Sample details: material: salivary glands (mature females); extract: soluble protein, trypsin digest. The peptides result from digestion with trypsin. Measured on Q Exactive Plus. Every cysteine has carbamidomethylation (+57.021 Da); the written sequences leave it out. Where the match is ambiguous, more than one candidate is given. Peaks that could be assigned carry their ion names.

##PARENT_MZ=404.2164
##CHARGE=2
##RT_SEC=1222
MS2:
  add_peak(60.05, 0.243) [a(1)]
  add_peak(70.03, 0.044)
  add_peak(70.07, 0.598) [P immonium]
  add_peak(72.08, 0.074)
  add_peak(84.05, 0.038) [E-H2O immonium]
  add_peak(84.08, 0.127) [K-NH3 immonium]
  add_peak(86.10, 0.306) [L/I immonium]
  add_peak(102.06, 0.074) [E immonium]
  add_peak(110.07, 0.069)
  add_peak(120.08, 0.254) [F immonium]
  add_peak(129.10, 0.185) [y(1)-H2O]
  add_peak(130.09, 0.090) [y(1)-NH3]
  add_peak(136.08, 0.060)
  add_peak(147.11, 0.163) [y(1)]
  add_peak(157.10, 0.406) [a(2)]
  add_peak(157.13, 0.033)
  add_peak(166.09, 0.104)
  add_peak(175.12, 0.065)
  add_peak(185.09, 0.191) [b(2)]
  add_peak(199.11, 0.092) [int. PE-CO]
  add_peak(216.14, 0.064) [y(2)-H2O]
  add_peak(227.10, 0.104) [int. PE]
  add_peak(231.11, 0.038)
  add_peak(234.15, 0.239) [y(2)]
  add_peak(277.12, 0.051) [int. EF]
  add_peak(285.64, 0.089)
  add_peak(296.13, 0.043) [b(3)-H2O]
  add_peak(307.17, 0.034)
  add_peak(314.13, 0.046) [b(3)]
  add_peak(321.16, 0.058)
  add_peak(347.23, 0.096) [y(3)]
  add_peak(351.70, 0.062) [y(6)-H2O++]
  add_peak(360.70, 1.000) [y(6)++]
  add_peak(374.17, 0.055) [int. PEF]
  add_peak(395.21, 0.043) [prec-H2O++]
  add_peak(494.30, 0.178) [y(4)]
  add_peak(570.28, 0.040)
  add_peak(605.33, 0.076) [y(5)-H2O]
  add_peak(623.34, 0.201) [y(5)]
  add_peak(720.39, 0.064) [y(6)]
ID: SPEFLSK, confident
Molecular formula: C37H58N8O12
Error: +1.0 ppm
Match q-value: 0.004
Observed mass: 806.418 Da
Cleavage: one end was not made by the enzyme
Order not shown by the fragments: none